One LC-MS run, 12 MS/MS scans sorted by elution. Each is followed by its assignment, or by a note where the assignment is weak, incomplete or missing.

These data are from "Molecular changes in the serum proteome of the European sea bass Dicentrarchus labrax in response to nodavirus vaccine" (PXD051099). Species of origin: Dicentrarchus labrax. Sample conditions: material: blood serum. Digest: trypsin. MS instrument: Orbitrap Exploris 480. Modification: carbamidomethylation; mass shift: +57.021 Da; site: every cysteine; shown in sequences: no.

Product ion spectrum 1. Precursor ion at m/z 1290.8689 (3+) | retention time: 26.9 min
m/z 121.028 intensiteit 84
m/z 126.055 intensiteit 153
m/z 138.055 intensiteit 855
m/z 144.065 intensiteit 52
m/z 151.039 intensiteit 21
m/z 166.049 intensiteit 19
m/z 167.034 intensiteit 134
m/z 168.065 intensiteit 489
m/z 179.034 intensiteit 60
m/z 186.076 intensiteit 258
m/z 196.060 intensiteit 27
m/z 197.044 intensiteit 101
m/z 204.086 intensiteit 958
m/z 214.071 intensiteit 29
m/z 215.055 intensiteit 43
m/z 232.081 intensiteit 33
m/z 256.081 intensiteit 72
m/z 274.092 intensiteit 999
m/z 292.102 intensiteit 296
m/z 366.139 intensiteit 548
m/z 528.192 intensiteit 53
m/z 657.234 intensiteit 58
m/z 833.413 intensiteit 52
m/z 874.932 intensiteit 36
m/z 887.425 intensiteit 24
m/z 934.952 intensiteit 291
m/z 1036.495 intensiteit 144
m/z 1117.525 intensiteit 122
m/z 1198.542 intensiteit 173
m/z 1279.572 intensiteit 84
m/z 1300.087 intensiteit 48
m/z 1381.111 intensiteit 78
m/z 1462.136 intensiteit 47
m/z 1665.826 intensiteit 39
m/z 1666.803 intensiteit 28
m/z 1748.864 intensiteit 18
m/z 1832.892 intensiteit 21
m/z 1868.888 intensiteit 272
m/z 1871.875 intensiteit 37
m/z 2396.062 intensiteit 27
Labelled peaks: none
Possible sequences: no reliable match

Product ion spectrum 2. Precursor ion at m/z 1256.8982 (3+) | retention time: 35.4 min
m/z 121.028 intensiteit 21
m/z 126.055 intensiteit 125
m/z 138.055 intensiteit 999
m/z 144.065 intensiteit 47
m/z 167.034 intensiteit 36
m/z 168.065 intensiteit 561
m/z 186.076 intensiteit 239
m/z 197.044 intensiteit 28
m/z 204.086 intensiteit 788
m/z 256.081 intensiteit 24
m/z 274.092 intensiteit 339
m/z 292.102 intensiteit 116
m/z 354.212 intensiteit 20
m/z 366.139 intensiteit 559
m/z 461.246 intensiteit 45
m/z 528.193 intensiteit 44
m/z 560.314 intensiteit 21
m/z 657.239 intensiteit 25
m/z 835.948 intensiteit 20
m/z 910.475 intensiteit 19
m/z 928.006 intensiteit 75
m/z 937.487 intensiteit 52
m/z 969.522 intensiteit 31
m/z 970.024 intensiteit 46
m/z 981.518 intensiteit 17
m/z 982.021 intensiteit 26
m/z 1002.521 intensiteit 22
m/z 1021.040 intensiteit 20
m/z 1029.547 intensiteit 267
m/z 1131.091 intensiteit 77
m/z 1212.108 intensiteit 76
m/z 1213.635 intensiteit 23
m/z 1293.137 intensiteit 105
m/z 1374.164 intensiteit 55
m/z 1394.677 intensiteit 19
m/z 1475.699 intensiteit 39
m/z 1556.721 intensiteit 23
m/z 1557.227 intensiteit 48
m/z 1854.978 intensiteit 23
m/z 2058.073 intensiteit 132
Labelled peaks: 138.055 HexNAc fragment, 144.065 HexNAc fragment, 168.065 HexNAc-2H2O, 186.076 HexNAc-H2O, 204.086 HexNAc, 274.092 NeuAc-H2O, 292.102 NeuAc, 354.212 internal PQK, 366.139 HexHexNAc, 461.246 y4+, 528.193 Hex2HexNAc, 560.314 y5+, 657.239 HexHexNAcNeuAc, 835.948 y15++, 928.006 Y0++, 981.518 b9+, 1029.547 Y1++, 1131.091 Y2++, 1212.108 Y3++, 1293.137 Y4++, 1374.164 Y5++, 1854.978 Y0+, 2058.073 Y1+
Possible sequences:
* LAPQKTDLN[Glycan:HexNAc4Hex5NeuAc1]QSVVGQTR | 90%
Formula: C151H254N30O80 | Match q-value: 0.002

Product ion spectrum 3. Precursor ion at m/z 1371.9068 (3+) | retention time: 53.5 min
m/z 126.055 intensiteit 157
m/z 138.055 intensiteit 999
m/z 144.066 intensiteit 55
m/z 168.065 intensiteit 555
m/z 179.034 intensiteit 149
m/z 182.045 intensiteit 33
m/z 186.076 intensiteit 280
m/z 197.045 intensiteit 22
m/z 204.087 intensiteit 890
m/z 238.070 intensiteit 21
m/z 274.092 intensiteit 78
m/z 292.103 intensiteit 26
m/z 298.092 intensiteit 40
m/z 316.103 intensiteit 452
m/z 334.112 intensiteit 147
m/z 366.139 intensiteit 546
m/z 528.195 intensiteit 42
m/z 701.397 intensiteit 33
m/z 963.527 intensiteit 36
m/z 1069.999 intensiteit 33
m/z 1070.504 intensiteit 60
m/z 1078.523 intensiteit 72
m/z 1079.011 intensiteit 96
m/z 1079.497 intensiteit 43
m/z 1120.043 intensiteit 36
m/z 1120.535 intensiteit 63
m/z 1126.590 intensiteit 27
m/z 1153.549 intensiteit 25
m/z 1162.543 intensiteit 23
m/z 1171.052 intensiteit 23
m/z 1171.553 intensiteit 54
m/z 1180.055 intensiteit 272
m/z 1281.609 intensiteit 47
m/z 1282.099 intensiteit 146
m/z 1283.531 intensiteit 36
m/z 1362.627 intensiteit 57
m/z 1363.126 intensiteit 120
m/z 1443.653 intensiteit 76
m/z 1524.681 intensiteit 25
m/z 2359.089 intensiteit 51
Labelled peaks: none
Possible sequences: none found

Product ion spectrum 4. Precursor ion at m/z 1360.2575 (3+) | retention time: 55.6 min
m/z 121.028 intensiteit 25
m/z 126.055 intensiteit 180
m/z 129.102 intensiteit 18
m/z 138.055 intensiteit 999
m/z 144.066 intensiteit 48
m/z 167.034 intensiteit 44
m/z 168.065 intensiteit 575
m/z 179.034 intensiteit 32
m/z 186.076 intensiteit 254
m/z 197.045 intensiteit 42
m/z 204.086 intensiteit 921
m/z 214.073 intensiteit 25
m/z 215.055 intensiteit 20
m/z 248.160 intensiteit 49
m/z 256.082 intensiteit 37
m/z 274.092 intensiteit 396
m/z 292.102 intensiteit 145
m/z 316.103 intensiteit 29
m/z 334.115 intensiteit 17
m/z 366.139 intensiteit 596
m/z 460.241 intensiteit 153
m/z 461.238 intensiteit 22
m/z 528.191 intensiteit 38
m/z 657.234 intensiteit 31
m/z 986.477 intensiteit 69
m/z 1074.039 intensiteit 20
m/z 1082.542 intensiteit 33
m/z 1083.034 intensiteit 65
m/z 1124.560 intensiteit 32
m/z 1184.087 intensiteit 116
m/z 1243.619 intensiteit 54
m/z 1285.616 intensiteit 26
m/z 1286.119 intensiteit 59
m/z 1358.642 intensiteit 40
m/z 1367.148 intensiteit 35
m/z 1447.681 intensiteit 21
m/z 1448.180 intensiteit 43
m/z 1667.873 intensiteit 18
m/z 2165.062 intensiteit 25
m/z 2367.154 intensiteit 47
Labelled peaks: 129.102 y1-H2O+, 138.055 HexNAc fragment, 144.066 HexNAc fragment, 168.065 HexNAc-2H2O, 186.076 HexNAc-H2O, 204.086 HexNAc, 248.160 y2+, 274.092 NeuAc-H2O, 292.102 NeuAc, 366.139 HexHexNAc, 460.241 y4+, 461.238 b8++, 528.191 Hex2HexNAc, 657.234 HexHexNAcNeuAc, 986.477 y9+, 1082.542 y10-NH3+, 1184.087 Y1++, 1243.619 y12+, 1285.616 Y2++, 1286.119 Y2++ isotope, 1358.642 y13+, 1447.681 Y4++, 1448.180 Y4++ isotope, 2367.154 Y1+
Possible sequences:
* TTKN[Glycan:HexNAc4Hex5NeuAc1]FTIDGSLPDNTVPDTK via the M+1 peak | 90%
Formula: C166H269N29O88 | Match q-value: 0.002 | Species: Dicentrarchus labrax

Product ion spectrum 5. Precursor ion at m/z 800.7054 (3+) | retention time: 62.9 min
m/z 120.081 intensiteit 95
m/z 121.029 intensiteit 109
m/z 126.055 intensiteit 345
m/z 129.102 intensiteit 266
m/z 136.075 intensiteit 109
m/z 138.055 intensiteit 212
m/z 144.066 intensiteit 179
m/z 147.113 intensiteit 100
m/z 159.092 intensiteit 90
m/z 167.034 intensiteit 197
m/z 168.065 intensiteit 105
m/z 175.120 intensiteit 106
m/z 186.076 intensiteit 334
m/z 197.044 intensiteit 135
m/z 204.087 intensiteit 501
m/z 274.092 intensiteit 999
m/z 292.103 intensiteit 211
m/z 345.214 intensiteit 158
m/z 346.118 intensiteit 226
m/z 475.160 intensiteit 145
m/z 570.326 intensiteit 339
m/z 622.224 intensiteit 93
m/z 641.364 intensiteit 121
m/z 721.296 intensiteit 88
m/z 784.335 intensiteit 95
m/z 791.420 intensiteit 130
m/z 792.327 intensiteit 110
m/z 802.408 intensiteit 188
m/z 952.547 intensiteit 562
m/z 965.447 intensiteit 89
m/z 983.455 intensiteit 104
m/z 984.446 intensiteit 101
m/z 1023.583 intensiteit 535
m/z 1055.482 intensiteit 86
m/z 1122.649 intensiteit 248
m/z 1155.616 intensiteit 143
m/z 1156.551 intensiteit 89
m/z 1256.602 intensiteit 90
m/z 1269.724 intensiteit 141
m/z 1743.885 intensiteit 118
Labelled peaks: 120.081 immonium F, 129.102 y1-H2O+, 138.055 HexNAc fragment, 144.066 HexNAc fragment, 147.113 y1+, 168.065 HexNAc-2H2O, 186.076 HexNAc-H2O, 204.087 HexNAc, 274.092 NeuAc-H2O, 292.103 NeuAc, 345.214 y3+, 346.118 b3+, 475.160 b4+, 570.326 y5+, 622.224 b5+, 641.364 y6+, 721.296 b6+, 792.327 b7+, 952.547 y9+, 1023.583 y10+, 1122.649 y11+, 1156.551 b11-H2O+, 1269.724 y12+, 1743.885 Y0+
Possible sequences:
* CGQEFVAPTLAPQPTK and O-linked sugar of composition HexNAc1Hex1NeuAc1 (+656.228 Da), position not fixed by the fragments | 90%

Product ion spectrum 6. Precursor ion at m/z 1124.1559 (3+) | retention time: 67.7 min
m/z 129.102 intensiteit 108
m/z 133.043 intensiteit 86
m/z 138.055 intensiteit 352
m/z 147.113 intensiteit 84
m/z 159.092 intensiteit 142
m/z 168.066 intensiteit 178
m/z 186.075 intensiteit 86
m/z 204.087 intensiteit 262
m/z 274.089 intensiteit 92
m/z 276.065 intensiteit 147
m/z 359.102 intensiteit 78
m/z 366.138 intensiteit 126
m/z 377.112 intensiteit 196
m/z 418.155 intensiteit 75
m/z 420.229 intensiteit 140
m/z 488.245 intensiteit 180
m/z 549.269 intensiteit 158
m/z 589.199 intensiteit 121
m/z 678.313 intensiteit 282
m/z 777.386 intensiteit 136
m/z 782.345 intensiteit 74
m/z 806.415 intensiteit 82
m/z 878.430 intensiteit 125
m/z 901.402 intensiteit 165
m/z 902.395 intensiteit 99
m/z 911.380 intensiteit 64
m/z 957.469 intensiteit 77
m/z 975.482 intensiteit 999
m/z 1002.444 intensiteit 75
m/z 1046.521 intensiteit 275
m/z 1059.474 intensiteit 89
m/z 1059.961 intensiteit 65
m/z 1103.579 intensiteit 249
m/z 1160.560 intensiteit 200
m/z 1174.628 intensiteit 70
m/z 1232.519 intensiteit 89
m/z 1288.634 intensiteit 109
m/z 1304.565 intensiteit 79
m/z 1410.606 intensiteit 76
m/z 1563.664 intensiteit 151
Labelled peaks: none
Possible sequences: not identified

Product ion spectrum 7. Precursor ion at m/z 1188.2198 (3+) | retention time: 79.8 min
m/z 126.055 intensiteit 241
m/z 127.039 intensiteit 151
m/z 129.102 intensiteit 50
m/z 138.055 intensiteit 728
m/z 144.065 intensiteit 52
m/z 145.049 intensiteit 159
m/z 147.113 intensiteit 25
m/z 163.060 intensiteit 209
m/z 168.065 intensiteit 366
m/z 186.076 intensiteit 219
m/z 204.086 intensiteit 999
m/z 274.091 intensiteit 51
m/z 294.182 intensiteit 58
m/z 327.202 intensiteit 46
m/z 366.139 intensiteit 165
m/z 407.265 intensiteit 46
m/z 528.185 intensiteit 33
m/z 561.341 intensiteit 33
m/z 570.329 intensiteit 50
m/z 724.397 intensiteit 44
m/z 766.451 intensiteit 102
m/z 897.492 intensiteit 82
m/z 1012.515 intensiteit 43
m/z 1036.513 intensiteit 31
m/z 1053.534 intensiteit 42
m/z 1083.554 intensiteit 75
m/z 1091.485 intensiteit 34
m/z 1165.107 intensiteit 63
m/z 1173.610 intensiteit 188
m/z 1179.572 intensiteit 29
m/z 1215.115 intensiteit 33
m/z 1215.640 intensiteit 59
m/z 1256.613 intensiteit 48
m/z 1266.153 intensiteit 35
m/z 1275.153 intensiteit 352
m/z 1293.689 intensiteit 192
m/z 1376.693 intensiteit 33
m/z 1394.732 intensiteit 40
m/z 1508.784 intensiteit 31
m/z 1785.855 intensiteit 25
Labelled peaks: 129.102 y1-H2O+, 138.055 HexNAc fragment, 144.065 HexNAc fragment, 147.113 y1+, 168.065 HexNAc-2H2O, 186.076 HexNAc-H2O, 204.086 HexNAc, 294.182 y2+, 366.139 HexHexNAc, 407.265 y3+, 528.185 Hex2HexNAc, 561.341 b5+, 570.329 y4+, 724.397 b6+, 766.451 y6+, 897.492 y7+, 1012.515 y8+, 1036.513 b9-NH3+, 1053.534 b9+, 1083.554 y9+, 1173.610 Y0++, 1275.153 Y1++, 1293.689 y11+, 1376.693 Y2++, 1394.732 y12+, 1508.784 y13+
Possible sequences:
* VKAVYYNNTPIADMPVYLFK with an N-glycan of about 1216 Da, composition not settled | 90%

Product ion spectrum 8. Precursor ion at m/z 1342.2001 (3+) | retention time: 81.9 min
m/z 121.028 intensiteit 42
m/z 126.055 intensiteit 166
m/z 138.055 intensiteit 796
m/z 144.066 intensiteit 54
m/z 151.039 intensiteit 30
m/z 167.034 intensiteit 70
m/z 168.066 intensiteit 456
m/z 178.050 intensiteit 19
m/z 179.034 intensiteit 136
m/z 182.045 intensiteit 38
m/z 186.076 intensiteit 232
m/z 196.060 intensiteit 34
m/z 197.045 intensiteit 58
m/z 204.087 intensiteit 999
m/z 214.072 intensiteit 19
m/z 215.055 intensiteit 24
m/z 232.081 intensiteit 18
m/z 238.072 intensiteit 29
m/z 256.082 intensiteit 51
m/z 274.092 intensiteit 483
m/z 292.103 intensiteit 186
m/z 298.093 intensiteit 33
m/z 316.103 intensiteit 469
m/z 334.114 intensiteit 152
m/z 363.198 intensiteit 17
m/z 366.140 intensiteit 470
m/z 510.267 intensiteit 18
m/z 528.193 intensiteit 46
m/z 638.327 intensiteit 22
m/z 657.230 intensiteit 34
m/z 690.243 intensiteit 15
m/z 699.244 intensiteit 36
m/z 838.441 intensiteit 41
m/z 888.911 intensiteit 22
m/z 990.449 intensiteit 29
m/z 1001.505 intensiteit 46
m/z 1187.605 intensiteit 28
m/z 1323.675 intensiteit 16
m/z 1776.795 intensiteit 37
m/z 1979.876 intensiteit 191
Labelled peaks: 138.055 HexNAc fragment, 144.066 HexNAc fragment, 168.066 HexNAc-2H2O, 186.076 HexNAc-H2O, 204.087 HexNAc, 274.092 NeuAc-H2O, 292.103 NeuAc, 363.198 y3+, 366.140 HexHexNAc, 510.267 y4+, 528.193 Hex2HexNAc, 638.327 y5+, 657.230 HexHexNAcNeuAc, 838.441 y7+, 888.911 Y0++, 990.449 Y1++, 1001.505 y8+, 1187.605 y10+, 1776.795 Y0+, 1979.876 Y1+
Possible sequences:
* SEN[Glycan:HexNAc5Hex4NeuAc2]GSDSVYSLQFTSR via the M+2 peak | 90%
Formula: C160H252N28O91 | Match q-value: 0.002 | Species: Dicentrarchus labrax

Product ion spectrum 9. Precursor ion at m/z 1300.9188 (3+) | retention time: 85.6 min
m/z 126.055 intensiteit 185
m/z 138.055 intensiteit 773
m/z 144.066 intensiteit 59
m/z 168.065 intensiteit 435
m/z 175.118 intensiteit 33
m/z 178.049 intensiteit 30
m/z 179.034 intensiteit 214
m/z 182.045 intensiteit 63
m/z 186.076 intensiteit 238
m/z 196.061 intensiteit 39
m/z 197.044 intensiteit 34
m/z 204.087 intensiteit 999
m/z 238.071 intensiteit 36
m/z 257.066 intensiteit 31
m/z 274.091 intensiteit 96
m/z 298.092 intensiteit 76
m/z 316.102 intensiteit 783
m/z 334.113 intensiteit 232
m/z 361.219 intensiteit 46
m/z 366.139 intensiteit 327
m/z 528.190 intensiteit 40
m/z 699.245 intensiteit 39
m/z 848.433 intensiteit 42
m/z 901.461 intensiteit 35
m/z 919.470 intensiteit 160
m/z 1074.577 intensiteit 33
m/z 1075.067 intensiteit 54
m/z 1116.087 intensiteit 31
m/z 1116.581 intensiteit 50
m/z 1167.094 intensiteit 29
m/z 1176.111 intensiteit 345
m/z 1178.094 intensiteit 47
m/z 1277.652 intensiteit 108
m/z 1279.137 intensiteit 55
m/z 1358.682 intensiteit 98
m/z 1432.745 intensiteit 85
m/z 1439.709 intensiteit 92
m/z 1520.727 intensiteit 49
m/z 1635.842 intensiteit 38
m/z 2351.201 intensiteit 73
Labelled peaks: 138.055 HexNAc fragment, 144.066 HexNAc fragment, 168.065 HexNAc-2H2O, 175.118 y1+, 186.076 HexNAc-H2O, 204.087 HexNAc, 274.091 NeuAc-H2O, 361.219 y3+, 366.139 HexHexNAc, 528.190 Hex2HexNAc, 848.433 b7+, 901.461 b8-H2O+, 919.470 b8+, 1074.577 Y0++, 1176.111 Y1++, 1277.652 Y2++, 1358.682 Y3++, 1439.709 Y4++, 1520.727 Y5++, 2351.201 Y1+
Possible sequences:
* KTLSWTMAPSALGVMN[Glycan:HexNAc4Hex4NeuAc1]VSVR via the M+1 peak | 90%
Formula: C161H267N31O75S2 | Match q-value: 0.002

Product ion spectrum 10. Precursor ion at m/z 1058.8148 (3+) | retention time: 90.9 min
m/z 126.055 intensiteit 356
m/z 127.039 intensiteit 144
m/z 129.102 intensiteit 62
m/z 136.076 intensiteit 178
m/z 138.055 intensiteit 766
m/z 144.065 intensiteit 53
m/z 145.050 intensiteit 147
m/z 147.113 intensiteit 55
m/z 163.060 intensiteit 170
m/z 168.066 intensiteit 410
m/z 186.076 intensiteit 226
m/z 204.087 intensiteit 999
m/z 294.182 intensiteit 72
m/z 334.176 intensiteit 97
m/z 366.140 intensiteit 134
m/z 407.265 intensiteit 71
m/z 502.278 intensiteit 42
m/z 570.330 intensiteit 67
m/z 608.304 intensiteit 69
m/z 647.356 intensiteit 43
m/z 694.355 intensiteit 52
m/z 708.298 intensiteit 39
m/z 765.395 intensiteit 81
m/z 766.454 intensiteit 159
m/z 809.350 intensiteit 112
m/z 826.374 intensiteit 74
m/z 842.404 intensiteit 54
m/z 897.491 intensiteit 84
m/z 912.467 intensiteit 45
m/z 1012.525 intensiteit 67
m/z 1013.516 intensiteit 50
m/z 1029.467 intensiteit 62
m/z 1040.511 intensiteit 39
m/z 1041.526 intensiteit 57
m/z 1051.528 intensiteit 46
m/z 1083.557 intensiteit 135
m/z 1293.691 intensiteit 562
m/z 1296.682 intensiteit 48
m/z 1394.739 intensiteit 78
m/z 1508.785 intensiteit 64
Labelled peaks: none
Possible sequences: none found

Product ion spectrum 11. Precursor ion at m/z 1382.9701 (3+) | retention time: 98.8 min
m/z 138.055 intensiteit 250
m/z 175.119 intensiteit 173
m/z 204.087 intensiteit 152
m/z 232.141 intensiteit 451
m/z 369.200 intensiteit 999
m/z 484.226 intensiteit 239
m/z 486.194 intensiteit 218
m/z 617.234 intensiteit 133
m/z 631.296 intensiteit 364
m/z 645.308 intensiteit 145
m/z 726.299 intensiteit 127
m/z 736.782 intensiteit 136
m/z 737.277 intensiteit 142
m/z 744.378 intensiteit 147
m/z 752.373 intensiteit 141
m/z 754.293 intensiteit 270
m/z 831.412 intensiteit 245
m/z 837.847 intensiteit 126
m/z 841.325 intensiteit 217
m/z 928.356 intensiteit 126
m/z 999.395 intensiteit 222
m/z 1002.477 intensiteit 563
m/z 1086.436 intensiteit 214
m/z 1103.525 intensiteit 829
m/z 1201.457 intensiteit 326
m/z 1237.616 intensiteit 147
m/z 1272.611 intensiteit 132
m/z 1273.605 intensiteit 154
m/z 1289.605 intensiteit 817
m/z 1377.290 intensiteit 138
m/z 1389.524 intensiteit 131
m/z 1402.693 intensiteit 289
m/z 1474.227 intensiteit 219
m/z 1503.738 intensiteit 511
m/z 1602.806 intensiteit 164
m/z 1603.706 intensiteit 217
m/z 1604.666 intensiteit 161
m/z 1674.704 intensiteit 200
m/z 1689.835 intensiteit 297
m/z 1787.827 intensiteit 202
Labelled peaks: none
Possible sequences: no confident match

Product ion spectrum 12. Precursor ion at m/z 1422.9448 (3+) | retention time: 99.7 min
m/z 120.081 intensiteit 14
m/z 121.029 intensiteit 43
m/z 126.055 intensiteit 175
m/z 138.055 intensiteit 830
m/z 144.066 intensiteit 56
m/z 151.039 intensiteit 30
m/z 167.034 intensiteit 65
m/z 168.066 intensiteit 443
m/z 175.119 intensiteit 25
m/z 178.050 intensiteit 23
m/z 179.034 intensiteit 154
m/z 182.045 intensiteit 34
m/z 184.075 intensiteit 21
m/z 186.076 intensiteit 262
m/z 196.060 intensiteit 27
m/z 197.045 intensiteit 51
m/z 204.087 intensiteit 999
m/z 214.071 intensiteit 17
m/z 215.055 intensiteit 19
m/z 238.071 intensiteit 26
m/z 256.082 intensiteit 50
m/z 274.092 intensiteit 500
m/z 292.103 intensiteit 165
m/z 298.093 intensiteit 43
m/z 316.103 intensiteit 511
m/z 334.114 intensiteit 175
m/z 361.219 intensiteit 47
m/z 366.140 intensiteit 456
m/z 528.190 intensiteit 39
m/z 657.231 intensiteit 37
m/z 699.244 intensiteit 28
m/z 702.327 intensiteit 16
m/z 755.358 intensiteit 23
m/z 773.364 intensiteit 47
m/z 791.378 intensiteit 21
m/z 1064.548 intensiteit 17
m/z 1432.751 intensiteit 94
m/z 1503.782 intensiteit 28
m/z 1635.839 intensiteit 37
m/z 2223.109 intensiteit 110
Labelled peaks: none
Possible sequences: not identified